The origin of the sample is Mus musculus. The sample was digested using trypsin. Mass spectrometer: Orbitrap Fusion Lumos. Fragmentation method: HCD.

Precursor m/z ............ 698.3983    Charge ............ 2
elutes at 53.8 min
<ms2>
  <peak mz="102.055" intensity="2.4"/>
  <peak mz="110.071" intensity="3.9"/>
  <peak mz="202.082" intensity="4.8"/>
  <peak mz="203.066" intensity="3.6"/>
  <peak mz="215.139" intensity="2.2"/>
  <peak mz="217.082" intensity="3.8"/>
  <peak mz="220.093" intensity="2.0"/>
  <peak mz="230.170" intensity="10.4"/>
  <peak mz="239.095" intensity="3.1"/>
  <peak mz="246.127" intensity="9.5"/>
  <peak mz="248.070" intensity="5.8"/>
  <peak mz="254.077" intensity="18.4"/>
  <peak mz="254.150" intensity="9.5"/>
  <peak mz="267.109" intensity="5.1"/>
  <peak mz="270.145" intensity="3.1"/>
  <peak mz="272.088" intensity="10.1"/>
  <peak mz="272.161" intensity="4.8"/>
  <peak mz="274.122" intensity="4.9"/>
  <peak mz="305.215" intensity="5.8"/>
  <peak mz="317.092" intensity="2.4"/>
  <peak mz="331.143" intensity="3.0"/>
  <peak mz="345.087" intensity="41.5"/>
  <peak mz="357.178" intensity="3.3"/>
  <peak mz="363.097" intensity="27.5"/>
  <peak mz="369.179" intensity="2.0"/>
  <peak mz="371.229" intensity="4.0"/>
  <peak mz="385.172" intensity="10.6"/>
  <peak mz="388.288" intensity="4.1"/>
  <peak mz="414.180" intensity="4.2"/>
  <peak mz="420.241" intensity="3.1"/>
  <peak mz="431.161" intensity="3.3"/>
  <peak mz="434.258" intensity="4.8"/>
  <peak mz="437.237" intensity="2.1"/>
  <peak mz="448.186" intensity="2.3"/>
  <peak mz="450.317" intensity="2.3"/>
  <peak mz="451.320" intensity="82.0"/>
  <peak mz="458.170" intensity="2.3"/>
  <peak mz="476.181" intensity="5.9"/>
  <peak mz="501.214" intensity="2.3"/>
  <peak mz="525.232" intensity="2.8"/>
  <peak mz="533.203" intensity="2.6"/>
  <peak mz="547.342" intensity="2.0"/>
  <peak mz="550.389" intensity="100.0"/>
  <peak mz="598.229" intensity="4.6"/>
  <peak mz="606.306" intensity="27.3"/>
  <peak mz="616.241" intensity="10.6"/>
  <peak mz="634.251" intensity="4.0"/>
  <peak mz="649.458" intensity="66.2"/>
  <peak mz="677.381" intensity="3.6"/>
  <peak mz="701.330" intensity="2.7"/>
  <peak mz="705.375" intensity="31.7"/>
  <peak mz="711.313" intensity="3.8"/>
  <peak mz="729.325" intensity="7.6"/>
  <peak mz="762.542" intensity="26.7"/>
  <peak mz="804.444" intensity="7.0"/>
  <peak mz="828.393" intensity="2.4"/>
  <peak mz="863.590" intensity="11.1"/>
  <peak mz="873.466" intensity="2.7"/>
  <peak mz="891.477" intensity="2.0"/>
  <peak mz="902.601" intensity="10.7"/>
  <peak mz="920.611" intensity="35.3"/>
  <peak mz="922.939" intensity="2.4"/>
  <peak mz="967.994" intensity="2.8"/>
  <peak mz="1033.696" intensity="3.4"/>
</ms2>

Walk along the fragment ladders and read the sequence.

From precursor m/z 698.3983 and charge 2+, the neutral mass comes to 1394.782 Da.

y series from the C-terminal end, starting value H2O + H+ (19.018):
y1 451.320: +432.302 = K(+304.21)
y2 550.389: +99.069 = V
y3 649.458: +99.069 = V
y4 762.542: +113.084 = L/I
y5 863.590: +101.048 = T
y6 920.611: +57.021 = G
y7 1033.696: +113.085 = L/I
Difference between MH+ and the last y ion: 362.09 = a stretch that the mass alone does not identify

b series (read from the N-terminus; start 1.007, a proton):
b2 203.066: +202.059 = a gap that fits A + M, or D + S (order open)
b3 363.097: +160.031 = C(+57.02)
b4 476.181: +113.084 = L/I
b5 533.203: +57.022 = G
b6 634.251: +101.048 = T

Partial sequence: [202.059 Da]C[+57.0215]LGTLVVK[+304.2071]. I and L are not distinguished.

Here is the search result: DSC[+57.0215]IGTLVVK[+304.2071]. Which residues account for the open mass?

- DS: calculated 202.059, observed 202.059
The peptide's calculated mass is 1394.776 Da.

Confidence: 0.99
Fragment annotation: 451.320 (y1), 550.389 (y2), 649.458 (y3), 762.542 (y4), 863.590 (y5), 920.611 (y6), 1033.696 (y7), 203.066 (b2), 363.097 (b3), 476.181 (b4), 533.203 (b5), 634.251 (b6), 902.601 (y6-H2O), 345.087 (b3-H2O), 458.170 (b4-H2O), 616.241 (b6-H2O), 729.325 (b7-H2O), 828.393 (b8-H2O), 448.186 (a4), 215.139 (internal-TL), 246.127 (internal-C[+57.0215]I-CO), 248.070 (internal-SC[+57.0215]), 254.150 (internal-IGT-H2O), 272.161 (internal-IGT), 274.122 (internal-C[+57.0215]I), 331.143 (internal-C[+57.0215]IG), 371.229 (internal-GTLV), 305.215 (cleaved tag)